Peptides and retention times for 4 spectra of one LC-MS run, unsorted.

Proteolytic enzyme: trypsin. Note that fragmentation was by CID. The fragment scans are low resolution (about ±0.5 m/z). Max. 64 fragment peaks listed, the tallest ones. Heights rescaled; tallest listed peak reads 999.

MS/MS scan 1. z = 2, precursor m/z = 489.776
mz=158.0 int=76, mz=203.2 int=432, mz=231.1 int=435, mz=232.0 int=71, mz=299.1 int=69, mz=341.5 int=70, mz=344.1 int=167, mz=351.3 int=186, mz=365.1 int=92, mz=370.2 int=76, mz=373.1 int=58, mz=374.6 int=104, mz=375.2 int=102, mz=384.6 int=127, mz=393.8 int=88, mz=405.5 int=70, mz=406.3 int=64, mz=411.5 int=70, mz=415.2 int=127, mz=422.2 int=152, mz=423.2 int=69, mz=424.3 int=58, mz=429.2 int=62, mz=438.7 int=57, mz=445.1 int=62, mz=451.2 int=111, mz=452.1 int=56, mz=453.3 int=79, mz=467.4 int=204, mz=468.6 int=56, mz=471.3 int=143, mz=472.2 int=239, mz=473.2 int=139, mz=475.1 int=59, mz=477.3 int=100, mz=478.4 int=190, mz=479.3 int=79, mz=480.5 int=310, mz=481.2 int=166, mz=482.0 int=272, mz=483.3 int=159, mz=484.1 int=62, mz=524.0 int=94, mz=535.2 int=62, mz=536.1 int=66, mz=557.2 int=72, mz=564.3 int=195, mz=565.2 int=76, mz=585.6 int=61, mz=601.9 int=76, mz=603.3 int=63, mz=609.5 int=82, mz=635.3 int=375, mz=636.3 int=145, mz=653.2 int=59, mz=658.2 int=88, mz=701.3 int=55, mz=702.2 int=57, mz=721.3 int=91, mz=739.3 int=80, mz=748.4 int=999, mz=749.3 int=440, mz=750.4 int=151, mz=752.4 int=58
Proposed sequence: MVIAAAGAFK [99%]
Peak identities: 365.1 y3+ | 422.2 y4+ | 564.3 y6+ | 635.3 y7+ | 748.4 y8+ | 374.6 y8++ | 231.1 b2+ | 344.1 b3+ | 415.2 b4+ | 557.2 b6+ | 203.2 a2+ | 480.5 precursor-H2O++ | 565.2 y6+ 13C | 636.3 y7+ 13C | 749.3 y8+ 13C
Recorded at 42.6 min

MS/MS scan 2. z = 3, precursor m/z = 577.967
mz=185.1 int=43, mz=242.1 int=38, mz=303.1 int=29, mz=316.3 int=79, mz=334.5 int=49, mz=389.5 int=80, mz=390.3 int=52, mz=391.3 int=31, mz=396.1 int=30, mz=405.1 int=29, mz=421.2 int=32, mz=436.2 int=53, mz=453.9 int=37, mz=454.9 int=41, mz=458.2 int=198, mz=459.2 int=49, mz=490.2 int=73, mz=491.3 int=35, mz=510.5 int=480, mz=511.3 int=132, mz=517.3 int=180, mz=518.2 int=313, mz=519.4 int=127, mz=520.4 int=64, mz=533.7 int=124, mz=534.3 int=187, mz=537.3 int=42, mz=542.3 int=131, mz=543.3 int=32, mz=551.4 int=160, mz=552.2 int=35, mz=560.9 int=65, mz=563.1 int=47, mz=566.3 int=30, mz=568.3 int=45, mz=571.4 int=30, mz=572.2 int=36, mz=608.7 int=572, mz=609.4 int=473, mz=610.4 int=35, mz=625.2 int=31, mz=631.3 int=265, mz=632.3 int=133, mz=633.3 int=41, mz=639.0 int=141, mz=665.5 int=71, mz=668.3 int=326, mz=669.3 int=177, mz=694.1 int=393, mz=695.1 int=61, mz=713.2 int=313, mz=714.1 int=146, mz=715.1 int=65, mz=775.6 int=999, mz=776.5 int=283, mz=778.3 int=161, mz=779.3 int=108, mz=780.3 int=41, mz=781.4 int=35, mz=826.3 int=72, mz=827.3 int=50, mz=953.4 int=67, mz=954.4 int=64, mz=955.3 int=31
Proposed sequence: [-17.0265]-QFHSDDIKFPLVFR [99%]
Peak identities: 421.2 y3+ | 534.3 y4+ | 631.3 y5+ | 778.3 y6+ | 453.9 y7++ | 510.5 y8++ | 625.2 y10++ | 396.1 b3+ | 713.2 b6+ | 826.3 b7+ | 551.4 b9++ | 517.3 y4-NH3+ | 542.3 b9-H2O++ | 632.3 y5+ 13C | 714.1 b6+ 13C
Recorded at 71.2 min

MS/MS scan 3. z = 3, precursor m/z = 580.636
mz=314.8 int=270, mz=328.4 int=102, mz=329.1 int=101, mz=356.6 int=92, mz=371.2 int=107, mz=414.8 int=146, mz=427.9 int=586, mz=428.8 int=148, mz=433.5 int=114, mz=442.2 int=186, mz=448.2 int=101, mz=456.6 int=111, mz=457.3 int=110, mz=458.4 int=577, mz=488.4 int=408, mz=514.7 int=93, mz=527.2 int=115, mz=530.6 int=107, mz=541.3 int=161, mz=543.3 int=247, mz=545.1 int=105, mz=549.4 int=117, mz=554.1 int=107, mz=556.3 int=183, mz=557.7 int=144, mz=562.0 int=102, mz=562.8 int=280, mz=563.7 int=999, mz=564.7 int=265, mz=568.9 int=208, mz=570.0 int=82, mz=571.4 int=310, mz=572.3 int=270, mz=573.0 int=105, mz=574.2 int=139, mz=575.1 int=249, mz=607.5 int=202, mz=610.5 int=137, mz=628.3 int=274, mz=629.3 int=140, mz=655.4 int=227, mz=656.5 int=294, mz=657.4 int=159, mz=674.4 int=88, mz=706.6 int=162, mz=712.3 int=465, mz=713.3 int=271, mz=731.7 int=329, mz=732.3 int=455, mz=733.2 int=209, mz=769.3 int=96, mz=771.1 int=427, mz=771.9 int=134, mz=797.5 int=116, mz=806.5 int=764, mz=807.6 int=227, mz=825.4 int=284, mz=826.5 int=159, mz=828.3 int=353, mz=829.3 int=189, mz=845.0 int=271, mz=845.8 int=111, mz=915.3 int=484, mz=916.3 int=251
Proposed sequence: KAGAEVVGISGDDVASHK [99%]
Peak identities: 371.2 y3+ | 442.2 y4+ | 541.3 y5+ | 828.3 y8+ | 915.3 y9+ | 458.4 y9++ | 514.7 y10++ | 806.5 y17++ | 457.3 b5+ | 556.3 b6+ | 655.4 b7+ | 712.3 b8+ | 825.4 b9+ | 543.3 y11++ or b12++ | 771.1 y16++ or y7+ | 797.5 b17++ or y17-H2O++ | 713.3 b8+ 13C | 826.5 b9+ 13C | 829.3 y8+ 13C | 916.3 y9+ 13C
Recorded at 26.7 min

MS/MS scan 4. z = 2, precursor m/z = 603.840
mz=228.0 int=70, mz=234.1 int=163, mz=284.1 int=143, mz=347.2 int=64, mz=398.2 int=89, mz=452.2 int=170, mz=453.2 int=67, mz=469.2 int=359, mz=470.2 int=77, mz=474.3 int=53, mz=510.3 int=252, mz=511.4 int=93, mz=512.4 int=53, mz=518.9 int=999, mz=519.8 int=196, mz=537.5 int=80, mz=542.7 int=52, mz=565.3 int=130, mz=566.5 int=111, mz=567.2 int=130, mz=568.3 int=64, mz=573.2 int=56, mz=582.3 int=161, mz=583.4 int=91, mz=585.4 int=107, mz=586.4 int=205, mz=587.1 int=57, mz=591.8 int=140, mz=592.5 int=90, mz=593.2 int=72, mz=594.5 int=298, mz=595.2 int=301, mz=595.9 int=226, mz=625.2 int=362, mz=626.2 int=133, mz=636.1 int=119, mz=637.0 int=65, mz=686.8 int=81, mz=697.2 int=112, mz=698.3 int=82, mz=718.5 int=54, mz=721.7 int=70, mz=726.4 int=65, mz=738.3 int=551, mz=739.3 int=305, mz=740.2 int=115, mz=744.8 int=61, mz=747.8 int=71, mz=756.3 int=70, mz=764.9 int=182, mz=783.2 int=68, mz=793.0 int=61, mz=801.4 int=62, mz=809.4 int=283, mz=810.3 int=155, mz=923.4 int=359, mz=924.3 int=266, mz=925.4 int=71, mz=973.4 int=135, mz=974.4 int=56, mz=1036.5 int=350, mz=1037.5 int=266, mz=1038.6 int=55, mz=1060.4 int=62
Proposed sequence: AVLNAIDYLSK [99%]
Peak identities: 234.1 y2+ | 347.2 y3+ | 625.2 y5+ | 738.3 y6+ | 809.4 y7+ | 923.4 y8+ | 1036.5 y9+ | 518.9 y9++ | 284.1 b3+ | 398.2 b4+ | 469.2 b5+ | 582.3 b6+ | 697.2 b7+ | 973.4 b9+ | 1060.4 b10+ | 452.2 b5-NH3+ | 565.3 b6-NH3+ | 595.2 precursor-H2O++ | 453.2 b5-NH3+ 13C | 470.2 b5+ 13C | 626.2 y5+ 13C | 739.3 y6+ 13C | 810.3 y7+ 13C | 924.3 y8+ 13C | 974.4 b9+ 13C | 1037.5 y9+ 13C
Recorded at 57.4 min